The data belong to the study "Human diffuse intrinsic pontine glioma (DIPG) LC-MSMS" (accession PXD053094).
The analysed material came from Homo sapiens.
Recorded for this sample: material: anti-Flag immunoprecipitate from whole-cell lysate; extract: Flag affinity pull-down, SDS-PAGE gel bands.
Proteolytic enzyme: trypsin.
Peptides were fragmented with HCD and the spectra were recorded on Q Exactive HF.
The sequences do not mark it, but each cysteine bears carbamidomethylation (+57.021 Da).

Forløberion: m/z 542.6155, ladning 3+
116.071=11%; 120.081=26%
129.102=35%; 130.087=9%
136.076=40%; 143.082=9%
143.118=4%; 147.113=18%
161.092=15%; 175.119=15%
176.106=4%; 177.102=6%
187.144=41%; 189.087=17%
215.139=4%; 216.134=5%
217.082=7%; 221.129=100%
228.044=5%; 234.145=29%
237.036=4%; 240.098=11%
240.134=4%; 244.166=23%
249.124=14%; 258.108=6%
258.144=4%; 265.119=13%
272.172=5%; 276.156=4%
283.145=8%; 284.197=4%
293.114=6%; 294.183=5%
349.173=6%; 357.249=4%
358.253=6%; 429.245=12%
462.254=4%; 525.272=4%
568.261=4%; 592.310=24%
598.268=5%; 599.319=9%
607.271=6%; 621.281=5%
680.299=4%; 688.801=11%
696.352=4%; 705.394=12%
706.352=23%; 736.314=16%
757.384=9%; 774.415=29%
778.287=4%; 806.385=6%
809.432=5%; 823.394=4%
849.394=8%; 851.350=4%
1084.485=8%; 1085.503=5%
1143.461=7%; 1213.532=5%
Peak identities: 129.102 y1-H2O, 130.087 y1-NH3, 136.076 immonium Y, 147.113 y1, 187.144 a2, 215.139 b2, 258.144 y2-H2O, 276.156 y2, 525.272 y8-NH3²⁺, 568.261 y4, 696.352 y5, 706.352 y11²⁺, 809.432 y6
Proposed peptides:
1. TLSEEEKLKYEEK (secure)
PTMs: none | Theoretical neutral mass: 1624.8196 Da | Precursor error: +3.1 ppm | Matched intensity: 26% | Bonds covered: 6 of 12